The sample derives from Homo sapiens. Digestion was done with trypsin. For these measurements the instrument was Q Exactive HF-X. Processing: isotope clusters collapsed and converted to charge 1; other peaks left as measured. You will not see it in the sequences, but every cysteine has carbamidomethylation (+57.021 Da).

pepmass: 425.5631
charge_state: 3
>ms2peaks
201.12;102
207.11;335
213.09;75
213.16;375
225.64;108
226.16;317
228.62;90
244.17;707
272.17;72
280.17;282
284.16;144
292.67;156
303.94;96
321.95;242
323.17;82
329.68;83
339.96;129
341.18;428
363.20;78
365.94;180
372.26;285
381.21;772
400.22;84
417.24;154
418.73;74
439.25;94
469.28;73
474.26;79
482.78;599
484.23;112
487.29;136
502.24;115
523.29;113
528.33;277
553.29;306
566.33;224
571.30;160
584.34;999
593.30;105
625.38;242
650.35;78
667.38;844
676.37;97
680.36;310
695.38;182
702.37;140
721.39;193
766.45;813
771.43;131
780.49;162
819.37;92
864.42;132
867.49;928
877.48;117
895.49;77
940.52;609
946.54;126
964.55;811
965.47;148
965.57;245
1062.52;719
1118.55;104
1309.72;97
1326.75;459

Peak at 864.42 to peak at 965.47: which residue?
Between the peaks lies a gap of 101.05, matching threonine (T), for which the residue mass is 101.05.

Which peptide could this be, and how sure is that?
VIPTVT[Phospho]PDKPK (firm, 99%)

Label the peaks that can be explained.
201.12,TV internal
213.09,PD internal
213.16,b2
226.16,y2-H2O
244.17,y2
284.16,y5-NH3^2+
292.67,y5^2+
341.18,PDK internal
372.26,y3
469.28,y4-H2O
482.78,y9-H3PO4^2+
487.29,y4
566.33,y5-H2O
584.34,y5
667.38,y6-H3PO4
766.45,y7-H3PO4
864.42,y7
867.49,y8-H3PO4
964.55,y9-H3PO4
965.47,y8
1062.52,y9

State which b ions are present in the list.
b2.